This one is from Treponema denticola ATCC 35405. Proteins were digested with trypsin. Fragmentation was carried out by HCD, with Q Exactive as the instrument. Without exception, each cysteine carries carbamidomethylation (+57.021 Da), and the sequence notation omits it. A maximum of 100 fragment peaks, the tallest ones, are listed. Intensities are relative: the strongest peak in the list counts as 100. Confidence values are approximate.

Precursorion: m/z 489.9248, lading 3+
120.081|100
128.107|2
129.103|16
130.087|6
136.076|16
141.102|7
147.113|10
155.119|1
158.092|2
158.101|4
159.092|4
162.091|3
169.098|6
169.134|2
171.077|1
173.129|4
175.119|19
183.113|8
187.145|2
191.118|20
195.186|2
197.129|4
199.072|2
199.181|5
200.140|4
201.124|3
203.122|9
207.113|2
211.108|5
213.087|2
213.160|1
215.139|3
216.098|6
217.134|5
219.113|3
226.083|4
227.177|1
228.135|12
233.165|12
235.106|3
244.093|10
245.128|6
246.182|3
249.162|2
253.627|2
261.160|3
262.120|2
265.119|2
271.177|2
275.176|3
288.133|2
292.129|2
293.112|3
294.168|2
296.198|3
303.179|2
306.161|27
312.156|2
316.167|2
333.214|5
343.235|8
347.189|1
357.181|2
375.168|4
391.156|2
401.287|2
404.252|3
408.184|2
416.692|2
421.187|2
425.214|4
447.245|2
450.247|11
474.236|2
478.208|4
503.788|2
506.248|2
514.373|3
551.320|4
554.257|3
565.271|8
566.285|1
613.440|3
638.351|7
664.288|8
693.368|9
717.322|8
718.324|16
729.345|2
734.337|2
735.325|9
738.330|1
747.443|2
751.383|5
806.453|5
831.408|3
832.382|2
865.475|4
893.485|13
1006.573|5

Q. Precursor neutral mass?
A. The m/z less the proton mass (1.00728), all multiplied by 3, is 1466.753 Da.

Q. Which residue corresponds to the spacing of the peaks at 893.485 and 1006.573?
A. The residue matching the gap of 113.088 is leucine or isoleucine (L/I), residue mass 113.084.

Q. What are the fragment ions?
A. [(175.119, "y1 +R"), (303.179, "y2 +Q"), (450.247, "y3 +F"), (565.271, "y4 +D"), (693.368, "y5 +K"), (347.189, "y5++"), (806.453, "y6 +L"), (893.485, "y7 +S"), (447.245, "y7++"), (1006.573, "y8 +L"), (503.788, "y8++"), (219.113, "b2 +AF"), (158.092, "y1-NH3"), (191.118, "a2"), (120.081, "immonium F")]

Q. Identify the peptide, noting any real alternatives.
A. AFNELSLKDFQR
Confidence: 0.99

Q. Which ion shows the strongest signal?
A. The ion observed at m/z 120.081 is immonium F. It represents the immonium ion of phenylalanine.